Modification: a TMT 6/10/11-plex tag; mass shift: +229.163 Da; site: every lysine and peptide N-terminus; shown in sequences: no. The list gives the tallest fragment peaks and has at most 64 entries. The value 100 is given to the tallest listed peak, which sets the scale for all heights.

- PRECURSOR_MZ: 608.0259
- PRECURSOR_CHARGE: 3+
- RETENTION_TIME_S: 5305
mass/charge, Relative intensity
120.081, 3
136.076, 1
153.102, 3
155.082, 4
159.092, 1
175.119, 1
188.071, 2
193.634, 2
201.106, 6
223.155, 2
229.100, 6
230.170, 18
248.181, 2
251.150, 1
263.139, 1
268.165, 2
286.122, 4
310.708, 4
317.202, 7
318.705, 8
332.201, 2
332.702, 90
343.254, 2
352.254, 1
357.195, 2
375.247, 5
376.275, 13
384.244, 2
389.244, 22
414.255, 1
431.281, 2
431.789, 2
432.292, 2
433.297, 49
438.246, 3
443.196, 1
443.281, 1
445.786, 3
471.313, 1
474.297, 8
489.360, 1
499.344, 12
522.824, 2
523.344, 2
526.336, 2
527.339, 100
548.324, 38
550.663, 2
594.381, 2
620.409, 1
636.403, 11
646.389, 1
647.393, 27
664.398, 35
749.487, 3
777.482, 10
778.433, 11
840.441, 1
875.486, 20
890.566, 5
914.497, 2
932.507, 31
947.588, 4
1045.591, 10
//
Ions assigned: 376.28 [y(1)]; 433.30 [y(2)]; 548.32 [y(3)]; 647.39 [y(4)]; 778.43 [y(5)]; 875.49 [y(6)]; 438.25 [y(6)++]; 932.51 [y(7)]; 1045.59 [y(8)]; 317.20 [b(1)]; 414.26 [b(2)]; 527.34 [b(3)]; 664.40 [b(4)]; 332.70 [b(4)++]; 777.48 [b(5)]; 389.24 [b(5)++]; 890.57 [b(6)]; 445.79 [b(6)++]; 947.59 [b(7)]; 474.30 [b(7)++]; 522.82 [b(8)++]; 914.50 [y(7)-H2O]; 646.39 [b(4)-H2O]; 499.34 [a(3)]; 636.40 [a(4)]; 749.49 [a(5)]; 155.08 [int. GP]; 201.11 [int. PM-CO]; 223.16 [int. LH-CO]; 229.10 [int. PM]; 251.15 [int. LH]; 268.17 [int. LGP]; 286.12 [int. GPM]; 443.20 [int. PMVD]; 230.17 [intact tag]
What it could be:
  SPLHLLGPMVDGK (99%)
Calculated mass: 1821.0588 Da | Error: -1.6 ppm | Backbone bonds with an ion: 12 of 12 | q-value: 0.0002 | Residues whose order the peaks leave open: none

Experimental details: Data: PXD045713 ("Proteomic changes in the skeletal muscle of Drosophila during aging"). Organism(s): Drosophila melanogaster. The peptides result from digestion with trypsin. Acquisition details: instrument Orbitrap Fusion, fragmentation HCD.